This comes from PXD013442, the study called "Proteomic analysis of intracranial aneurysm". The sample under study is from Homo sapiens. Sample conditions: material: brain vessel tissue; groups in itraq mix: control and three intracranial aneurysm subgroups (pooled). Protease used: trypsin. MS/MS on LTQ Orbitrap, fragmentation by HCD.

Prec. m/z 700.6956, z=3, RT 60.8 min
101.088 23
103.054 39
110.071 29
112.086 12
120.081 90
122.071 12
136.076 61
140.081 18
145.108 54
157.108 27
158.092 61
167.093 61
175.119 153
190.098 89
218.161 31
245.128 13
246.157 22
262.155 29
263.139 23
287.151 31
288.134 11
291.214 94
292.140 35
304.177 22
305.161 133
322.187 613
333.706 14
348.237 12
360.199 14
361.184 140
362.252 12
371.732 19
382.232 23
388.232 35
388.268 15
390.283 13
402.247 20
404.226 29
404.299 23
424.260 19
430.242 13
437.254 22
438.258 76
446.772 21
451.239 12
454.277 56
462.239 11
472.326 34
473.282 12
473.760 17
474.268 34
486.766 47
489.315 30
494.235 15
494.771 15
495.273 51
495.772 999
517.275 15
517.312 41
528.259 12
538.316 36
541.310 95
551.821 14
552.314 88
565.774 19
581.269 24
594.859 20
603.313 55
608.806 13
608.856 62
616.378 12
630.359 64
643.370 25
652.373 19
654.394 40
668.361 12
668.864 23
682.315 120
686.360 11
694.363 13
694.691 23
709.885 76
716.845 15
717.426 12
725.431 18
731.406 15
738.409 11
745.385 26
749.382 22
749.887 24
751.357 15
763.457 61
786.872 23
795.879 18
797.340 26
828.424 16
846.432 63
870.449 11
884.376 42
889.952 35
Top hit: (+144.10)-TDLEK(+144.10)DIISDTSGDFR (0.99)
PTMs: an iTRAQ 4-plex tag on the N-terminus and an iTRAQ 4-plex tag on K5
Elemental formula: C84[13C]6H146N22[15N]2O33
Calculated mass: 2099.0626 Da
Precursor error: +1.1 ppm
Explained intensity: 66%
Bond coverage: 14 of 15
Measured neutral mass: 2099.065 Da
Order taken from the database: G13-D14
Peak identities: [(175.12, "y1 +R"), (322.19, "y2 +F"), (494.24, "y4 +GD"), (581.27, "y5 +S"), (682.32, "y6 +T"), (797.34, "y7 +D"), (884.38, "y8 +S"), (749.38, "y12++"), (870.45, "y14++ +LE"), (246.16, "b1 +(+144.10)-T"), (361.18, "b2 +D"), (474.27, "b3 +L"), (603.31, "b4 +E"), (438.26, "b5++ +K(+144.10)"), (495.77, "b6++ +D"), (552.31, "b7++ +I"), (608.86, "b8++ +I"), (652.37, "b9++ +S"), (709.89, "b10++ +D"), (889.95, "b14++"), (157.11, "y1-H2O"), (158.09, "y1-NH3"), (304.18, "y2-H2O"), (305.16, "y2-NH3"), (486.77, "b6-H2O++"), (643.37, "b9-H2O++"), (218.16, "a1"), (694.69, "precursor-H2O+++"), (388.23, "int K(+144.10)D"), (402.25, "int EK(+144.10)"), (517.28, "int EK(+144.10)D"), (630.36, "int DLEK(+144.10)"), (112.09, "R-NH3 immonium"), (120.08, "F immonium"), (145.11, "cleaved tag"), (749.89, "y12++ iso1")]